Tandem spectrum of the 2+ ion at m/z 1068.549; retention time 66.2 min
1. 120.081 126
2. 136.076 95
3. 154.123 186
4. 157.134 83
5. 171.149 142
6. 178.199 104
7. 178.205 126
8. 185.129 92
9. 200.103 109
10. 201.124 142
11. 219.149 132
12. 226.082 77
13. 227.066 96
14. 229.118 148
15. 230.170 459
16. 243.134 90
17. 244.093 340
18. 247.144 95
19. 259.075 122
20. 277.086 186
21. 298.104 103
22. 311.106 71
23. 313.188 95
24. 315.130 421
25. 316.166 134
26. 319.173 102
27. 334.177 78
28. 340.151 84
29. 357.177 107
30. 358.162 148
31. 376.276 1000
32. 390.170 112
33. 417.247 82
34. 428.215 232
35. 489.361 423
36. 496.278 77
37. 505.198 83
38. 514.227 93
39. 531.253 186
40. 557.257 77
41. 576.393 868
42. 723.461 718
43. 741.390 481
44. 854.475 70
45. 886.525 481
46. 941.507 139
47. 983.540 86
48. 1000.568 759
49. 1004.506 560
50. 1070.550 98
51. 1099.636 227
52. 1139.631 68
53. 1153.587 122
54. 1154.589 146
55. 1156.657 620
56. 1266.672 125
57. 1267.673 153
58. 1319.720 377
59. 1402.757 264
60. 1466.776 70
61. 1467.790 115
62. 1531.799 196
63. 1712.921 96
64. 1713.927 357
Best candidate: IAQDLEM(ox)YGVNYFSIK(tmt) (confidence 99%)
PTMs: oxidation on M7 and a TMT 6/10/11-plex tag on K16
Elemental formula: C95[13C]4H151N20[15N]O29S
Calculated mass: 2135.0812 Da
Intensity explained: 68%
Bond coverage: 12 of 15
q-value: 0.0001
Source protein: Moesin (Msn, P26041)
Measured neutral mass: 2135.083 Da
Stretches of unproven order: I1-A2, L5-M7
Interpreted peaks:
y1: 376.276
y2: 489.361
y3: 576.393
y4: 723.461
y5: 886.525
y6: 1000.568
y7: 1099.636
y8: 1156.657
y9: 1319.720
b2: 185.129
b3: 313.188
b4: 428.215
y6-NH3: 983.540
y8-NH3: 1139.631
y10-CH4SO: 1402.757
y11-CH4SO: 1531.799
a2: 157.134
internal AQ: 200.103
internal SI: 201.124
internal DL: 229.118
internal LE: 243.134
internal QD: 244.093
internal EM(ox)-H2O: 259.075
internal EM(ox): 277.086
internal M(ox)Y: 311.106
internal AQD: 315.130
internal DLE-H2O: 340.151
internal QDL: 357.177
internal DLE: 358.162
internal LEM(ox): 390.170
internal DLEM(ox): 505.198
immonium F: 120.081
immonium Y: 136.076
whole tag: 230.170

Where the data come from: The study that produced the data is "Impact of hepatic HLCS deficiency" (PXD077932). Sample species: Mus musculus. Conditions of this sample: run type: fraction series; material: liver; genotype: Hlcs floxed; time: 24 h fasted; tmt mix: eGFP-injected control and iCre-injected Hlcs liver knockout; fraction: 4. Proteins were cut into peptides with trypsin. Fragment spectra were generated by HCD and measured on Orbitrap Fusion Lumos.